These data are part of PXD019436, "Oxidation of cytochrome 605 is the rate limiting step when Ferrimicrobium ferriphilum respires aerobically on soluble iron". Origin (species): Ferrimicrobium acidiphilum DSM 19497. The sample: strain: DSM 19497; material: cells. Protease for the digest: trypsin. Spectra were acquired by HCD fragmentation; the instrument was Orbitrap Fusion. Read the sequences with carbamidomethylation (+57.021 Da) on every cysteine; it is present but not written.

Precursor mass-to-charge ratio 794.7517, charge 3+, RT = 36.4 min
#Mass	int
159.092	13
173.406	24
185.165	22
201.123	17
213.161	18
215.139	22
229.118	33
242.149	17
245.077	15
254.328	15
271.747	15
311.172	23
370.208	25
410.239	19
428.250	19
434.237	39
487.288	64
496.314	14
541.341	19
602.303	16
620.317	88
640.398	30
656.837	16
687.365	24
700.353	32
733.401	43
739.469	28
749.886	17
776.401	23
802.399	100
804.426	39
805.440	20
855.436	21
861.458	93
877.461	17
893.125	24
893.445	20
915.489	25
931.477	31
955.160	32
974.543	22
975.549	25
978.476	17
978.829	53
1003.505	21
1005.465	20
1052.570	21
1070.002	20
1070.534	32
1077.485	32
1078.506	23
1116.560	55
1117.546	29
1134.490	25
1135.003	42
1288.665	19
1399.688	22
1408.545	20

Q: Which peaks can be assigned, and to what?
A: 487.288 -> y5 | 687.365 -> y7 +EA | 802.399 -> y8 +D | 915.489 -> y9 +I | 1116.560 -> y11 +NS | 656.837 -> y13++ +PV | 1399.688 -> y14 +S | 700.353 -> y14++ | 213.161 -> b2 +VL | 428.250 -> b5 +SAG | 541.341 -> b6 +L | 640.398 -> b7 +V | 739.469 -> b8 +V | 410.239 -> b5-H2O | 1052.570 -> b11-H2O | 185.165 -> a2 | 242.149 -> int(AGL) | 311.172 -> int(PVN) | 370.208 -> int(PSGK)

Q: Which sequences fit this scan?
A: VLSAGLVVEDSPVNSIDEAPSGKV
Chance of being right: 0.99

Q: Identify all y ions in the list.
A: y5, y7, y8, y9, y11, y13 and y14.